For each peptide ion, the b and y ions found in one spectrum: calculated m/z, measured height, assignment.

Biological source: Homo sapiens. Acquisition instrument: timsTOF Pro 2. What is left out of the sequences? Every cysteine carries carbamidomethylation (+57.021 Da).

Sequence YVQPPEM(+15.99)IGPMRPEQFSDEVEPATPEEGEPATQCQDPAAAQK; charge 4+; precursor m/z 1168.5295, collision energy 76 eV
346.208 54 y3+
391.198 52 b3+
417.246 59 y4+
488.250 41 b4+
585.336 76 y6+
693.328 74 y13++
700.362 48 y7+
757.849 55 y14++
828.421 69 y8+
850.881 100 y16++
861.381 48 b7+
974.465 73 b8+
1098.497 71 y21++
1116.510 26 y10+
1124.506 42 b19++
1238.562 65 b21++
1385.648 26 y13+
1415.681 22 b12+
1571.712 23 y15+
1643.731 65 b29++

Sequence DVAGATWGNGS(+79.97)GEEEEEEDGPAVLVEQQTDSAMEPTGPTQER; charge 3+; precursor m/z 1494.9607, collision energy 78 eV
175.119 51 y1+
304.162 22 y2+
343.161 45 b4+
344.175 27 y6++
432.220 29 y3+
515.246 27 b6+
533.268 55 y4+
630.321 74 y5+
652.301 23 y12++
687.342 63 y6+
701.325 27 b7+
758.347 25 b8+
788.390 34 y7+
885.442 100 y8+
888.397 65 y16++
952.918 41 y17++
1002.452 32 y18++
1014.485 23 y9+
1058.994 37 y19++
1108.529 30 y20++
1145.526 34 y10+
1216.563 16 y11+
1221.084 28 y23++
1278.598 5 y24++
1303.595 27 y12+
1343.119 18 y25++
1411.516 12 b14+
1418.622 15 y13+
1519.669 12 y14+
1540.559 24 b15+
1647.728 28 y15+
1669.601 22 b16+
1775.786 5 y16+
1777.735 12 y32++
1798.644 23 b17+
1904.829 15 y17+

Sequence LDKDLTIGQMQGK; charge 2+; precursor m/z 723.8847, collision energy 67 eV
229.118 78 b2+
463.233 76 y4+
472.240 35 b4+
585.324 69 b5+
648.313 92 y6+
761.397 64 y7+
799.456 74 b7+
862.445 100 y8+
975.529 68 y9+
1090.556 92 y10+
1115.577 40 b10+
1218.651 49 y11+

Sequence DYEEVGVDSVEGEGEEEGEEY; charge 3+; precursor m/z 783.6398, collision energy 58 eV
182.081 67 y1+
279.098 100 b2+
311.124 50 y2+
408.140 42 b3+
537.183 88 b4+
636.251 58 b5+
693.273 83 b6+
755.273 32 y6+
792.341 73 b7+
907.368 25 b8+
994.400 34 b9+
1127.401 17 y10+
1256.444 36 y11+
1465.597 40 b14+
1594.639 31 b15+

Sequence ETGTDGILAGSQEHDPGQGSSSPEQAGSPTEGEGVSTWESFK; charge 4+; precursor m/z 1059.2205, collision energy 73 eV
381.213 57 y3+
389.167 67 b4+
492.245 100 y8++
504.194 80 b5+
696.335 75 y5+
777.360 86 y14++
797.383 61 y6+
833.371 61 b17++
849.386 49 y16++
884.415 85 y7+
884.905 70 y17++
897.400 33 b18++
1040.505 34 y9+
1130.532 59 b12+
1226.569 51 y11+
1297.566 47 b27++
1341.082 94 b28++
1553.712 57 y14+
1769.770 56 b37++

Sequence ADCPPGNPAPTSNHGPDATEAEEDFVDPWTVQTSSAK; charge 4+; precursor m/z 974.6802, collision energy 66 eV
218.150 58 y2+
247.134 67 y5++
305.182 49 y3+
347.102 30 b3+
392.214 84 y4+
444.155 39 b4+
493.262 38 y5+
541.208 47 b5+
552.788 33 y10++
598.229 14 b6+
610.301 85 y11++
621.320 67 y6+
712.272 60 b7+
720.389 51 y7+
733.370 52 y13++
809.325 39 b8+
821.436 72 y8+
878.871 38 b18++
880.362 99 b9+
929.395 31 b19++
993.916 64 b20++
1007.516 33 y9+
1029.435 7 b21++
1070.490 47 y19++
1078.462 16 b11+
1093.956 40 b22++
1104.568 100 y10+
1158.477 33 b23++
1215.991 40 b24++
1219.595 53 y11+
1279.537 42 b13+
1289.525 6 b25++
1318.664 14 y12+
1339.059 18 b26++
1396.573 22 b27++
1465.732 16 y13+
1473.618 15 b15+
1544.194 19 y29++
1685.697 15 b17+
1857.782 40 b19+

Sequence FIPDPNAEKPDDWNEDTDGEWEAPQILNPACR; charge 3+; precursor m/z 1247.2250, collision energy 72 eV
175.119 51 y1+
261.160 36 b2+
335.150 58 y2+
406.187 32 y3+
486.258 52 y8++
503.239 100 y4+
534.785 56 y9++
570.303 47 y10++
617.282 89 y5+
634.824 38 y11++
727.864 59 y12++
730.366 69 y6+
843.451 25 y7+
884.415 15 b8+
942.408 36 b16++
971.509 32 y8+
1012.510 51 b9+
1050.445 31 b18++
1050.968 28 y18++
1068.562 36 y9+
1139.599 41 y10+
1143.477 31 b20++
1224.589 24 b11+
1268.642 22 y11+
1336.557 45 b23++
1339.616 29 b12+
1385.083 38 b24++
1428.630 38 y24++
1449.112 25 b25++
1454.721 31 y12+
1505.654 38 b26++
1525.696 12 b13+
1562.196 51 b27++
1619.218 29 b28++
1634.218 23 y28++
1639.739 13 b14+
1640.785 22 y14+
1667.744 35 b29++
1703.263 29 b30++
1740.258 6 y30++
1755.812 22 y15+
1883.808 27 b16+

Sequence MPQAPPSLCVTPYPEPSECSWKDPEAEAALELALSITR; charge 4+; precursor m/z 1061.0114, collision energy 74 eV
389.251 100 y3+
428.196 68 b4+
476.283 95 y4+
525.249 93 b5+
589.367 54 y5+
660.404 30 y6+
709.334 46 b7+
822.418 38 b8+
902.531 71 y8+
1086.652 25 y10+
1157.689 60 y11+
1182.565 53 b11+
1238.605 74 y22++
1286.731 58 y12+
1357.769 30 y13+
1400.179 84 y25++
1530.237 54 y27++
1542.675 83 b27++
1668.776 53 b15+